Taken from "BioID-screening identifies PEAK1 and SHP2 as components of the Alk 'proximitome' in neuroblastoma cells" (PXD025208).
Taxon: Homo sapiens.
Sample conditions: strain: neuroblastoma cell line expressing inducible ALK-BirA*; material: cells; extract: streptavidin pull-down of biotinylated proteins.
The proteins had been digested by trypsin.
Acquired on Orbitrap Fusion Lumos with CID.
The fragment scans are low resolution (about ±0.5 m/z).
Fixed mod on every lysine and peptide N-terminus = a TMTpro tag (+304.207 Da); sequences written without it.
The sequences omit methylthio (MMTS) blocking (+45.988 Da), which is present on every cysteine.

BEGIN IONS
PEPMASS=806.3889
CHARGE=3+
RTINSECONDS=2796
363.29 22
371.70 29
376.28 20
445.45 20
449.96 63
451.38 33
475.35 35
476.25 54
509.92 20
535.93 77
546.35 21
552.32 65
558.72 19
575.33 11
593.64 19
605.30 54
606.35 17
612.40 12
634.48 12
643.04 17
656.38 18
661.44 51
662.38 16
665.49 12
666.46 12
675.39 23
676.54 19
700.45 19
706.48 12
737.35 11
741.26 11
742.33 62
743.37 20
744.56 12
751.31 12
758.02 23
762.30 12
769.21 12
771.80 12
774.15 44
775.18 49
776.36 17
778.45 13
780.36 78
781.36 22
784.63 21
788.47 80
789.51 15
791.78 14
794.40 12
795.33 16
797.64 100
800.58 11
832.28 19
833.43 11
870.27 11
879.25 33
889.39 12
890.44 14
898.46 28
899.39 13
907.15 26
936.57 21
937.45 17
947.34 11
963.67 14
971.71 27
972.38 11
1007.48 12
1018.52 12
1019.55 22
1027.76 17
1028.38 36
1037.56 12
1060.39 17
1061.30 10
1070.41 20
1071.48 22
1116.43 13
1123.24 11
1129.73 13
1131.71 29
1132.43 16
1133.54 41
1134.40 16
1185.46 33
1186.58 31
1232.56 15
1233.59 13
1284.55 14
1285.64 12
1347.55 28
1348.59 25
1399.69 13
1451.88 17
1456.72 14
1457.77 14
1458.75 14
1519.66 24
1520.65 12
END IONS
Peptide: AVADNNEDVDGDGVHEITSR - very strong
Modified residues: only the fixed ones | Calculated mass: 2416.1427 Da | Mass error: +0.9 ppm | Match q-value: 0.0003 | Protein: Jouberin (AHI1, Q8N157) | Position in protein: 310-329 | Order not shown by the fragments: G11-D12, G13-V14, T18-R20
Assigned peaks: y3 = 363.29 | y6++ = 371.70 | b1 = 376.28 | y8++ = 449.96 | b2 = 475.35 | y4 = 476.25 | y10++ = 535.93 | b3 = 546.35 | y5 = 605.30 | y5 isotope = 606.35 | y12++ = 643.04 | b4 = 661.44 | b4 isotope = 662.38 | b10-H2O++ = 665.49 | y13++ = 700.45 | y6 = 742.33 | y6 isotope = 743.37 | prec-H2O+++ = 800.58 | y16++ = 879.25 | b6 = 889.39 | y8 = 898.46 | y8 isotope = 899.39 | b15++ = 907.15 | y17++ = 936.57 | y18++ = 972.38 | b7 = 1018.52 | b17++ = 1028.38 | y10 = 1070.41 | b8 = 1133.54 | b8 isotope = 1134.40 | y11 = 1185.46 | b9 = 1232.56 | b9 isotope = 1233.59 | y12 = 1284.55 | y12 isotope = 1285.64 | b10 = 1347.55 | b10 isotope = 1348.59 | y13 = 1399.69 | b12 = 1519.66 | b12 isotope = 1520.65